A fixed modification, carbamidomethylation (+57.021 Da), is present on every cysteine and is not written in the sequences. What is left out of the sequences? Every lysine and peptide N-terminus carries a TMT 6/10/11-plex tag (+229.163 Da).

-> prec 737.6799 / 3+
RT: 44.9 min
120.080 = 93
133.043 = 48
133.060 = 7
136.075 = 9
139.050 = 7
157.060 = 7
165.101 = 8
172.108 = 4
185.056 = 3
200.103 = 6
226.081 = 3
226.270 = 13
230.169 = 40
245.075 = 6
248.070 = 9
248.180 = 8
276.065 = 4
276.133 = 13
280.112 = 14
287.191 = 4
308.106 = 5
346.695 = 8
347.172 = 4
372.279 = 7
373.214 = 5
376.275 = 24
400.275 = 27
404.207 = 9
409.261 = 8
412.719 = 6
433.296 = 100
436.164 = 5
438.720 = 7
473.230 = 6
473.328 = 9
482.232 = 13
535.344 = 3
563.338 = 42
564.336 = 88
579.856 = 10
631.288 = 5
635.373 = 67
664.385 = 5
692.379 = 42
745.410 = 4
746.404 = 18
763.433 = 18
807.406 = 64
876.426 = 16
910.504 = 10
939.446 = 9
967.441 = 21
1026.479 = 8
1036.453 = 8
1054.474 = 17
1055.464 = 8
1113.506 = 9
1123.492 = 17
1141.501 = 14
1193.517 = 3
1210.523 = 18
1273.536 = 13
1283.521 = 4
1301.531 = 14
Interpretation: GLYEDCSSCFQAMGK (99%)
PTMs: only the fixed ones; Elemental formula: C88[13C]8H149N21[15N]2O30S3; Monoisotopic mass: 2210.0212 Da; Mass error: -1.5 ppm; Matched intensity: 83%; Bonds covered: 14 of 14; Protein match: Cytokine-like nuclear factor N-PAC (GLYR1, Q49A26); Position in protein: 408-422; Observed mass: 2210.018 Da; Order taken from the database: none
Fragment matches: 120.080 = F immonium | 133.043 = C(cam) immonium | 136.075 = Y immonium | 172.108 = internal-QA-CO | 200.103 = internal-QA | 230.169 = whole tag | 245.075 = internal-ED | 248.070 = internal-CS | 276.065 = internal-DC | 276.133 = internal-FQ | 280.112 = internal-CF-CO | 287.191 = b1 | 308.106 = internal-CF | 347.172 = internal-FQA | 372.279 = a2 | 376.275 = y1 | 400.275 = b2 | 433.296 = y2 | 436.164 = internal-CFQ | 535.344 = a3 | 563.338 = b3 | 564.336 = y3 | 635.373 = y4 | 664.385 = a4 | 692.379 = b4 | 746.404 = y5-NH3 | 763.433 = y5 | 807.406 = b5 | 910.504 = y6 | 939.446 = a6 | 967.441 = b6 | 1026.479 = a7 | 1036.453 = b7-H2O | 1054.474 = b7 | 1113.506 = a8 | 1123.492 = b8-H2O | 1141.501 = b8 | 1273.536 = a9 | 1283.521 = b9-H2O | 1301.531 = b9

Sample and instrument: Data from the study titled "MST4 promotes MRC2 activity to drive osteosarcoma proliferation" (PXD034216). Sample species: Homo sapiens. Sample conditions: strain: SaOS-2; material: osteosarcoma cells; tmt mix: MST4 overexpression and empty vector control, three replicates each. enzyme=trypsin. The measurements used Orbitrap Fusion as the mass spectrometer and HCD for fragmentation.